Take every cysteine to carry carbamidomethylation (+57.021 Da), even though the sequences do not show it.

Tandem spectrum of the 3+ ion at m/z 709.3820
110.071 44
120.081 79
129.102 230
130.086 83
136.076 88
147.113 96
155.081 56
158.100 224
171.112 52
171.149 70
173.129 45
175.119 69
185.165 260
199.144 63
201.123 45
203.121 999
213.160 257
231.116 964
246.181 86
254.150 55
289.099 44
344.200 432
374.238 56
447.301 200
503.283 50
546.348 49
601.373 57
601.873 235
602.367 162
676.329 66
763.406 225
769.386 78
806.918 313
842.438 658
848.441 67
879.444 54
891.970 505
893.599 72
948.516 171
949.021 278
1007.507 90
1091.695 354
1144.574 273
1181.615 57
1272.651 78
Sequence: MVIVASGPVKHEEFVEQVK (0.99)
Precursor mass error: +0.0 ppm
Explained intensity: 75%
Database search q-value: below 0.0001
Organism: Solanum lycopersicum
Measured neutral mass: 2125.124 Da
Residues whose order the peaks leave open: M1-V2, G7-V9, E12-V15
Interpreted peaks:
immonium H: 110.071
immonium F: 120.081
y1-H2O: 129.102
y1-NH3: 130.086
y1: 147.113
internal GP: 155.081
internal VA: 171.112
internal VI-CO: 185.165
a2: 203.121
internal VI: 213.160
b2: 231.116
y2: 246.181
internal GPV: 254.150
b3: 344.200
y3: 374.238
y4: 503.283
y13²⁺: 763.406
y14²⁺: 806.918
y15²⁺: 842.438
y16²⁺: 891.970
y17²⁺: 948.516
y17²⁺ isotope: 949.021
y8: 1007.507
y9: 1144.574
y10: 1272.651

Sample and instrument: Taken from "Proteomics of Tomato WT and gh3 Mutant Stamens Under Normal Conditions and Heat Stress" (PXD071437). Derived from Solanum lycopersicum. The sample: strain: Micro-Tom; material: stamens from 10 mm floral buds. Peptides were generated by digestion with trypsin. Measured on Q Exactive.